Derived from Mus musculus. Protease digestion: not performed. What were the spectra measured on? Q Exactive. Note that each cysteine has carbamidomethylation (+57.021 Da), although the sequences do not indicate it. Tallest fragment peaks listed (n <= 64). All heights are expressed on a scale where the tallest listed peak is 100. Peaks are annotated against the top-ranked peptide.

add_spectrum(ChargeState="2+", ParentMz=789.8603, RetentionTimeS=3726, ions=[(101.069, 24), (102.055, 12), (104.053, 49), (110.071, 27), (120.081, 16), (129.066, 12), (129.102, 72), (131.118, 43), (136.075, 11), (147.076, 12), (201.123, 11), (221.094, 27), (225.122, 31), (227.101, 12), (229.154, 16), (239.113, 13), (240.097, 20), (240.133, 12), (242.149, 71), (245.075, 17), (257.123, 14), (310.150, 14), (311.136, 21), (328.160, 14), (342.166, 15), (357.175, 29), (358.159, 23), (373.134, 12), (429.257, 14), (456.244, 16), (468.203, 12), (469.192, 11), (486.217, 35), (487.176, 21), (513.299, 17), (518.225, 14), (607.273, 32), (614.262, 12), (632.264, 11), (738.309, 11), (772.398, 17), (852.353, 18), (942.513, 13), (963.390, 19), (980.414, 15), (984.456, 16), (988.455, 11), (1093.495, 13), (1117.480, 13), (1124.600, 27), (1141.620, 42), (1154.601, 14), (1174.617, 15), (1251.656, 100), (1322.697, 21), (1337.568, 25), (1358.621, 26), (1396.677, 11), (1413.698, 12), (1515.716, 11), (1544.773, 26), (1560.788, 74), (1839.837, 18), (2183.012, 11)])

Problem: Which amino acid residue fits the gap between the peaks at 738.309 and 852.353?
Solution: Measured gap 114.044 versus residue mass 114.043: a match to asparagine (N).

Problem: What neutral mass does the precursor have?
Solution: 1577.706 Da. Working: subtract the proton mass 1.00728 from the m/z, then multiply by 2.

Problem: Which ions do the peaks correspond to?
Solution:
| m/z | ion |
|---|---|
| 221.09 | y(2) |
| 607.27 | y(5) |
| 738.31 | y(6) |
| 852.35 | y(7) |
| 980.41 | y(8) |
| 1093.50 | y(9) |
| 1337.57 | y(11) |
| 242.15 | b(2) |
| 357.18 | b(3) |
| 486.22 | b(4) |
| 1358.62 | b(11) |
| 963.39 | y(8)-NH3 |
| 225.12 | b(2)-NH3 |
| 468.20 | b(4)-H2O |
| 469.19 | b(4)-NH3 |
| 358.16 | int(DEI) |
| 373.13 | int(QDE) |
| 518.23 | int(MKEE) |
| 101.07 | immonium Q |
| 102.06 | immonium E |
| 104.05 | immonium M |

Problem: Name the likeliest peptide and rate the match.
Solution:
#1 LQDEIQNMKEEMA: 0.99